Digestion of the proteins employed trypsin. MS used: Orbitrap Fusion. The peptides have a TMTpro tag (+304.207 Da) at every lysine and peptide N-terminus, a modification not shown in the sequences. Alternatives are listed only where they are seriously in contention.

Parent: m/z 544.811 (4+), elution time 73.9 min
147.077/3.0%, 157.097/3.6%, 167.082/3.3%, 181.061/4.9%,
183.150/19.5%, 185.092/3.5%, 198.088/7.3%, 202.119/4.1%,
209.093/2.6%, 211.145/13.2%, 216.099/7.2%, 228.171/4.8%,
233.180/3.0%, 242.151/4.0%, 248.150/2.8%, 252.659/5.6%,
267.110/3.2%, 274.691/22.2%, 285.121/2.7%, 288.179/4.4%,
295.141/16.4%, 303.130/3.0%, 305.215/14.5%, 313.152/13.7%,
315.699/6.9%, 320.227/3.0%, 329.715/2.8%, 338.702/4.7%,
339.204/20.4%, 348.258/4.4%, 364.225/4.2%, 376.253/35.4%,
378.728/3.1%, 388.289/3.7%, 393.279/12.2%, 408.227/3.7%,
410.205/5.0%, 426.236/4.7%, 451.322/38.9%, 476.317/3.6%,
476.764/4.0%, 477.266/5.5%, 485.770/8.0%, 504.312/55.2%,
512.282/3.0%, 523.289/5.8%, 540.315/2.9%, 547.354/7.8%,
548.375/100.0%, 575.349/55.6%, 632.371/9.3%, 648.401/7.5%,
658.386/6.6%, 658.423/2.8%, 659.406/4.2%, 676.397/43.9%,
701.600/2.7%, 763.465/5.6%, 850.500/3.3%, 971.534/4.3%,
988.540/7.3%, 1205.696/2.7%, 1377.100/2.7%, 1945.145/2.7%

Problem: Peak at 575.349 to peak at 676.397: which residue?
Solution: They sit 101.048 apart, and that matches threonine (T) (residue mass 101.048).

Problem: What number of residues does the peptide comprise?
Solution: Its length is 15 residues.

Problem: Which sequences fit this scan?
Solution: AQATPSQPLQSSQPK
Confidence: near certain

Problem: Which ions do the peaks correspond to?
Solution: {"y1": 451.322, "y2": 548.375, "y2++": 274.691, "y4": 763.465, "y5": 850.500, "b1": 376.253, "b2": 504.312, "b3": 575.349, "b4": 676.397, "b7": 988.540, "y3-H2O": 658.423, "y3-NH3": 659.406, "b4-H2O": 658.386, "a1": 348.258, "a2": 476.317, "a3": 547.354, "a4": 648.401, "precursor-H2O++++": 540.315, "internal PS-CO": 157.097, "internal PS-H2O": 167.082, "internal PL-CO": 183.150, "internal PS": 185.092, "internal SQ-H2O": 198.088, "internal PL": 211.145, "internal SQ": 216.099, "internal LQ": 242.151, "internal QSS-H2O": 285.121, "internal PSQ-H2O": 295.141, "internal QSS": 303.130, "internal PSQ": 313.152, "internal QPL": 339.204, "internal PSQP": 410.205, "internal SQPL": 426.236, "internal PSQPL": 523.289, "intact tag": 305.215}